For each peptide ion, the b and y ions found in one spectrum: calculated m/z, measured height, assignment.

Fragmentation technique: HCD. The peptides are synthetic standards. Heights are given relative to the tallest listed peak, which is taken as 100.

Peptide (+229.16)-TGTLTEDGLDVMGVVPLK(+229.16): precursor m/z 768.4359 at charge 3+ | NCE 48
293.7099 = 6 y3++
331.2179 = 12 b1
376.2757 = 77 y1
388.2393 = 11 b2
489.2870 = 48 b3
489.3598 = 28 y2
586.4125 = 100 y3
602.3711 = 51 b4
685.4810 = 6 y4
703.4188 = 36 b5
832.4614 = 18 b6
841.5709 = 5 y6
947.4883 = 35 b7
1004.5098 = 44 b8
1117.5939 = 4 b9
1232.6207 = 27 b10
1331.6892 = 2 b11
1519.7511 = 2 b13

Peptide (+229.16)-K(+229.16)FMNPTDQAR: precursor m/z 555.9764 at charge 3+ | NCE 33
175.1190 = 53 y1
246.1561 = 3 y2
294.2177 = 18 b1++
344.1747 = 6 y6++
367.7519 = 18 b2++
374.2146 = 69 y3
433.2721 = 34 b3++
489.2416 = 7 y4
490.2936 = 78 b4++
538.8200 = 5 b5++
589.3438 = 13 b6++
590.2892 = 7 y5
646.8573 = 100 b7++
687.3420 = 40 y6
710.8866 = 20 b8++
746.4052 = 20 b9++
801.3849 = 16 y7
932.4254 = 8 y8
979.5800 = 5 b4
1079.4939 = 11 y9

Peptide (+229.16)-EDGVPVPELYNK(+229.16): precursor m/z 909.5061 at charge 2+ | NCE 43
359.2128 = 26 b1
376.2757 = 26 y1
474.2397 = 84 b2
490.3187 = 26 y2
531.2612 = 100 b3
630.3297 = 55 b4
653.3820 = 17 y3
727.3824 = 14 b5
766.4661 = 13 y4
826.4508 = 11 b6
895.5087 = 2 y5
992.5614 = 19 y6
1052.5461 = 2 b8
1091.6299 = 1 y7
1188.6826 = 4 y8

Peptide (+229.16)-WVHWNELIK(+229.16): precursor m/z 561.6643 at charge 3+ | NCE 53
326.6920 = 6 b3++
376.2757 = 36 y1
416.2495 = 100 b1
419.7317 = 2 b4++
476.7532 = 2 b5++
489.3598 = 16 y2
515.3179 = 54 b2
602.4438 = 4 y3
652.3768 = 12 b3
731.4865 = 1 y4

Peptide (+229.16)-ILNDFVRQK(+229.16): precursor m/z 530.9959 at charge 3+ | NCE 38
330.7213 = 2 y3++
343.2543 = 17 b1
376.2757 = 20 y1
380.2556 = 3 y4++
453.7898 = 100 y5++
456.3383 = 9 b2
504.3343 = 25 y2
511.3032 = 4 y6++
544.3267 = 10 b7++
568.3247 = 4 y7++
570.3813 = 12 b3
608.3560 = 5 b8++
624.8668 = 28 y8++
685.4082 = 82 b4
832.4766 = 20 b5
931.5450 = 4 b6
1248.7262 = 2 y8

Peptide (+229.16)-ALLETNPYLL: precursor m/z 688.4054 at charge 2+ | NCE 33
245.1860 = 9 y2
301.2073 = 1 b1
414.2914 = 4 b2
505.3021 = 5 y4
527.3754 = 9 b3
656.4180 = 20 b4
757.4657 = 14 b5
871.5087 = 100 b6
968.5614 = 2 b7
1131.6248 = 9 b8

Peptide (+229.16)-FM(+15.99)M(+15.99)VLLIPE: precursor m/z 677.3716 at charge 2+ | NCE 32
148.0604 = 2 y1
245.1132 = 100 y2
358.1973 = 2 y3
377.2386 = 1 b1
524.2740 = 1 b2
671.3094 = 5 b3
770.3778 = 22 b4
883.4619 = 35 b5
996.5460 = 63 b6
1109.6300 = 34 b7

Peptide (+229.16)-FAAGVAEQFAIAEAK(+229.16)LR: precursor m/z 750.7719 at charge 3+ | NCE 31
175.1190 = 46 y1
288.2030 = 8 y2
358.7527 = 52 y4++
377.2386 = 48 b1
448.2757 = 37 b2
458.7925 = 12 y6++
515.3345 = 26 y7++
519.3129 = 35 b3
550.8531 = 22 y8++
624.3873 = 20 y9++
645.4609 = 8 y3
675.4027 = 90 b5
688.4166 = 50 y10++
716.4980 = 30 y4
746.4398 = 69 b6
752.9379 = 21 y11++
788.4564 = 44 y12++
837.9907 = 9 y13++
845.5406 = 46 y5
866.5014 = 49 y14++
875.4824 = 76 b7
902.0200 = 57 y15++
916.5778 = 93 y6
937.5385 = 100 y16++
982.0563 = 36 b15++
1003.5410 = 62 b8
1029.6617 = 56 y7
1038.5984 = 49 b16++
1100.6989 = 60 y8
1150.6094 = 16 b9
1221.6465 = 32 b10
1247.7673 = 32 y9
1375.8259 = 9 y10
1534.8103 = 11 b13
1575.9056 = 7 y12

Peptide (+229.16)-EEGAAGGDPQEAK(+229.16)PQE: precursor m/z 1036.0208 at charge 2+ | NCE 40
276.1190 = 6 y2
359.2128 = 49 b1
373.1718 = 25 y3
488.2554 = 38 b2
545.2769 = 32 b3
616.3140 = 41 b4
687.3511 = 24 b5
730.4297 = 19 y4
744.3726 = 12 b6
849.9386 = 12 b13++
916.4210 = 100 b8
930.5094 = 4 y6
962.4943 = 1 b15++
1141.5323 = 4 b10
1155.6207 = 15 y8
1270.5750 = 5 b11
1341.6121 = 3 b12

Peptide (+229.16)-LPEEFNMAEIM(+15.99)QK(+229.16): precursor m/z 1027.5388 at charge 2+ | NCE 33
343.2543 = 100 b1
376.2757 = 20 y1
440.3070 = 2 b2
504.3343 = 13 y2
569.3496 = 9 b3
651.3697 = 8 y3
698.3922 = 12 b4
764.4538 = 6 y4
845.4606 = 6 b5
856.4153 = 5 y12++
893.4964 = 5 y5
959.5035 = 8 b6
964.5335 = 5 y6
1090.5441 = 4 b7
1095.5740 = 2 y7
1161.5812 = 5 b8
1209.6169 = 2 y8
1290.6238 = 8 b9
1356.6853 = 2 y9
1403.7078 = 4 b10
1550.7432 = 1 b11
1711.8232 = 5 y12

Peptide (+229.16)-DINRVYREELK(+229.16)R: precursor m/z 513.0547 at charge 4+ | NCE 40
175.1190 = 100 y1
323.2341 = 26 y3++
345.1971 = 87 b1
364.7163 = 21 b4++
382.8909 = 5 b7+++
387.7554 = 26 y4++
414.2505 = 5 b5++
425.9051 = 3 b8+++
441.2645 = 3 y8+++
452.2767 = 13 y5++
458.2812 = 24 b2
468.9193 = 8 b9+++
493.2982 = 5 y9+++
495.7821 = 11 b6++
506.6140 = 3 b10+++
531.3125 = 8 y10+++
569.0072 = 24 y11+++
572.3242 = 13 b3
573.8327 = 3 b7++
611.8589 = 5 y7++
625.7000 = 58 b11+++
638.3540 = 5 b8++
661.3931 = 11 y8++
759.4173 = 8 b10++

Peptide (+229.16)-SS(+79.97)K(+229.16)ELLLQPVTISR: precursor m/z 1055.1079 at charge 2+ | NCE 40
175.1190 = 100 y1
262.1510 = 33 y2
317.2022 = 36 b1
375.2350 = 18 y3
476.2827 = 25 y4
655.3802 = 33 b7++
672.4039 = 84 y6
800.4625 = 26 y7
813.5112 = 27 y12++
913.5466 = 32 y8
970.5011 = 8 b4
1026.6306 = 28 y9
1139.7147 = 33 y10
1268.7573 = 18 y11

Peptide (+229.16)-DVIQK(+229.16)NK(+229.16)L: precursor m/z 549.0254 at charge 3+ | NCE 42
345.1971 = 100 b1
444.2656 = 55 b2
480.8340 = 9 y4++
489.3598 = 16 y2
521.8367 = 11 b5++
544.8632 = 26 y5++
557.3496 = 40 b3
578.8582 = 13 b6++
601.4053 = 20 y6++
603.4027 = 28 y3
650.9395 = 25 y7++
685.4082 = 25 b4
960.6606 = 4 y4
1088.7192 = 3 y5

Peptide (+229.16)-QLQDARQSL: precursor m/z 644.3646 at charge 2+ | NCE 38
132.1019 = 6 y1
219.1339 = 8 y2
347.1925 = 3 y3
358.2288 = 41 b1
471.2719 = 15 b6++
471.3128 = 10 b2
503.2936 = 3 y4
535.3012 = 5 b7++
574.3307 = 100 y5
578.8173 = 7 b8++
599.3714 = 15 b3
689.3577 = 4 y6
714.3984 = 71 b4
785.4355 = 8 b5
817.4163 = 6 y7
930.5003 = 9 y8